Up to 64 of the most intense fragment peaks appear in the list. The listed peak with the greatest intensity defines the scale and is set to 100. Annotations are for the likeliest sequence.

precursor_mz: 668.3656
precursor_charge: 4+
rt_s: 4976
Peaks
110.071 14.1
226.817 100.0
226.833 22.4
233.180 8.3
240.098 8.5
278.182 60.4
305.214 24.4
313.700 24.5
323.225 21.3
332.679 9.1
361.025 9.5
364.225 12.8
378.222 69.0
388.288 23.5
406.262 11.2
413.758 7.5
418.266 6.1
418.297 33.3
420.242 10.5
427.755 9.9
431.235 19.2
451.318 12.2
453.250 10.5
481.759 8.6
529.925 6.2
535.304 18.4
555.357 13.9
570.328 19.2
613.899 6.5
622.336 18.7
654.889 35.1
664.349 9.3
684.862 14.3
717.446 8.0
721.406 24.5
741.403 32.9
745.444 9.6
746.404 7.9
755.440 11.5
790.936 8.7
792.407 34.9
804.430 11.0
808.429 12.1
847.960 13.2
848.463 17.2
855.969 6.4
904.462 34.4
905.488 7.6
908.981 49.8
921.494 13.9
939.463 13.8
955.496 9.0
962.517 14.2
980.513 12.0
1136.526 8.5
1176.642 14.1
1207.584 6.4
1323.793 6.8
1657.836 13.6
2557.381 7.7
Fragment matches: y7^2 at 570.328, y9^2 +ND at 684.862, y10^2 +L at 741.403, y11^2 +V at 790.936, y12^2 +N at 847.960, b1 +[TMTpro]-T at 406.262, b2 +E at 535.304, b3 +E at 664.349, b4 +Q at 792.407, b5 +L at 905.488, cleaved tag at 305.214, y12^2 isotope at 848.463
Match: [TMTpro]-TEEQLANVLNDFEGAQK[TMTpro]R
Chance of being right: 99%
Competing matches: none found
Modified residues: a TMTpro tag on the N-terminus and a TMTpro tag on K17
Elemental formula: C103[13C]14H190N28[15N]4O38
Mass error: +2.4 ppm
Intensity explained: 19%
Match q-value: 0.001
Source protein: Chromosome partition protein Smc (smc, Q6MNS9)
Taxon: Bdellovibrio bacteriovorus
Order taken from the database: N10-D11, F12-R18

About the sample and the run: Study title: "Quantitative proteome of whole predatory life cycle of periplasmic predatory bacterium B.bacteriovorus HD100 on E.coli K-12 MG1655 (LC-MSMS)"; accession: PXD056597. The sample originates from Bdellovibrio bacteriovorus HD100. Recorded for this sample: strain: HD100 and K-12 MG1655; material: cell pellet; genotype: wild type; medium: Ca/HEPES buffer. For digestion, trypsin was used. MS used: Orbitrap Fusion Lumos.